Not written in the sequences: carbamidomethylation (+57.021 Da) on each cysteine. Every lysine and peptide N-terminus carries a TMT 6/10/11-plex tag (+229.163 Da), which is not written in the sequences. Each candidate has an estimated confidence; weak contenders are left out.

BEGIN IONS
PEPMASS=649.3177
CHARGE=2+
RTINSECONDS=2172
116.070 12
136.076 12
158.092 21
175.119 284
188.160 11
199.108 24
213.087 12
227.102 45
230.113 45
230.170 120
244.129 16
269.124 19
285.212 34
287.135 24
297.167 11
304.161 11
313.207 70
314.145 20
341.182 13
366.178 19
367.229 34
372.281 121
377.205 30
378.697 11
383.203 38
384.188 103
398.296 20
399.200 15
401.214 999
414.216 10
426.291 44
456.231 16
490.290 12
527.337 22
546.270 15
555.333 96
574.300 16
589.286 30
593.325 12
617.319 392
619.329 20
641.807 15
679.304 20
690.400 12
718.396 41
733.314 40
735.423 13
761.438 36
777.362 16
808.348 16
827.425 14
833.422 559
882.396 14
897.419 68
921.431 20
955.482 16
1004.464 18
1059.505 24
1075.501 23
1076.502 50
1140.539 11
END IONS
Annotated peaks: {"175.119": "y1", "304.161": "y2", "401.214": "y3", "679.304": "y5", "808.348": "y6", "921.431": "y7", "377.205": "b1", "490.290": "b2", "619.329": "b3", "897.419": "b5", "158.092": "y1-NH3", "287.135": "y2-NH3", "383.203": "y3-H2O", "384.188": "y3-NH3", "426.291": "b2-CH4SO", "555.333": "b3-CH4SO", "718.396": "b4-CH4SO", "833.422": "b5-CH4SO", "617.319": "precursor-CH4SO 2+", "199.108": "int PE-CO", "213.087": "int DP", "227.102": "int PE", "136.076": "immonium Y", "230.170": "intact tag"}
Peptide matches:
1. M(+15.99)IEYDPER: very strong, 99%
Chemical formula: C53[13C]4H89N12[15N]O19S; Monoisotopic mass: 1296.6223 Da; Mass error: -1.1 ppm; Intensity explained: 77%; Stretches of unproven order: Y4-D5

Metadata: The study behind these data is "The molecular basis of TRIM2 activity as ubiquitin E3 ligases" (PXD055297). The study's record names Homo sapiens and Mus musculus. Sample details: method: TMT isobaric labelling, high pH reversed-phase fractionation, nanoLC-MS/MS DDA; fraction: fraction 7. Cleavage enzyme: trypsin. Fragmentation by HCD.